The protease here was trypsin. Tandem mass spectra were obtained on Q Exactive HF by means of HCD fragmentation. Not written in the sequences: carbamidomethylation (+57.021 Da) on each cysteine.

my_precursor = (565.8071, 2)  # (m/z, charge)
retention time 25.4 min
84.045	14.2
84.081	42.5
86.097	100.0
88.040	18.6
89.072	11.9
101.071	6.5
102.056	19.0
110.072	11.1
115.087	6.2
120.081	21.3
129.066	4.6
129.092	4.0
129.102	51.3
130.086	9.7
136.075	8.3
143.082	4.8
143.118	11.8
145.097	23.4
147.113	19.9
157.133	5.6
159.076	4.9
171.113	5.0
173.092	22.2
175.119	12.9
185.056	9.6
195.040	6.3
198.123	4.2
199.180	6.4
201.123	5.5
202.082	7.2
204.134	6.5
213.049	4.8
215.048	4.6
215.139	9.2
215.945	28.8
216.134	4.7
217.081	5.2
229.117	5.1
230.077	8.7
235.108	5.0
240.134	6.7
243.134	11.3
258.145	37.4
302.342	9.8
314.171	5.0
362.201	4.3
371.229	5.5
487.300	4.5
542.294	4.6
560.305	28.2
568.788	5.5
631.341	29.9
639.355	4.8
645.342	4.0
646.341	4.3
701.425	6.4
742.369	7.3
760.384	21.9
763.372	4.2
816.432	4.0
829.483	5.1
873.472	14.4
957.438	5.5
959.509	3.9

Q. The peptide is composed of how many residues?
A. Its length is 12 residues.

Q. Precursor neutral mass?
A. 1129.600 Da, where the mass equals 2 times (m/z − 1.00728).

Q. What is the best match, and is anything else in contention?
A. SGLLEAPTGTGK
Probability correct: 0.99
Competing matches: none

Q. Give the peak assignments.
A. 84.05 imm E-H2O | 84.08 imm K-NH3 | 86.10 imm L/I | 102.06 imm E | 129.10 y(1)-H2O | 130.09 y(1)-NH3 | 147.11 y(1) | 204.13 y(2) | 240.13 b(3)-H2O | 258.15 b(3) | 314.17 internal LEA | 362.20 y(4) | 371.23 b(4) | 542.29 y(6)-H2O | 560.31 y(6) | 631.34 y(7) | 742.37 y(8)-H2O | 760.38 y(8) | 873.47 y(9)